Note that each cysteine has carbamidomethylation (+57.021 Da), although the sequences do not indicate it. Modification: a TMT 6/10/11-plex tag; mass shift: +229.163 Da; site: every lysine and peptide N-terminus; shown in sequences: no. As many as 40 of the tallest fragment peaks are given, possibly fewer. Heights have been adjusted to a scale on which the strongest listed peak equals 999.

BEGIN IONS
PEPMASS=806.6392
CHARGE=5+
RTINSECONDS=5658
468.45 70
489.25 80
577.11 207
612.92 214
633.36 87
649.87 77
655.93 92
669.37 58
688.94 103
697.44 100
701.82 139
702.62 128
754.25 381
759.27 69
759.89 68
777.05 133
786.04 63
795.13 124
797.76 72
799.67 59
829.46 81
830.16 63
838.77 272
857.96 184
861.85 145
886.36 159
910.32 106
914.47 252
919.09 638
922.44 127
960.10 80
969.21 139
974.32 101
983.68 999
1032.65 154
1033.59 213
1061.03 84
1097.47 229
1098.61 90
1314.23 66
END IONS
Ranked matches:
#1 FPYGRPEFLGLSQDEVECSADHIARPILILK, probability 99%
Explained intensity: 46%
Cleavages seen: 13 of 30
Protein: Protein phosphatase 1H (Ppm1h, Q3UYC0)
Measured neutral mass: 4028.160 Da
Order not shown by the fragments: F1-L11, E17-C18, A24-I29, L30-K31
Annotated peaks: 919.09 b14^2, 754.25 b11^2, 838.77 y13^2, 1097.47 b17^2 or y17^2, 577.11 y8^2, 1032.65 y16^2, 861.85 b13^2, 922.44 b22^3, 795.13 y12^2, 688.94 y16^3, 697.44 b10^2 or y4-H2O, 655.93 y15^3, 633.36 y9^2, 489.25 y2, 960.10 b23^3, 797.76 b12^2, 759.89 y11^2, 1314.23 b21^2

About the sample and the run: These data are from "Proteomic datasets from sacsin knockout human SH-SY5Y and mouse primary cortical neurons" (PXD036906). The sample derives from Mus musculus. Protein digestion was performed with trypsin. Acquired with CID fragmentation. Low-resolution MS/MS; allow 0.5 m/z on fragment masses.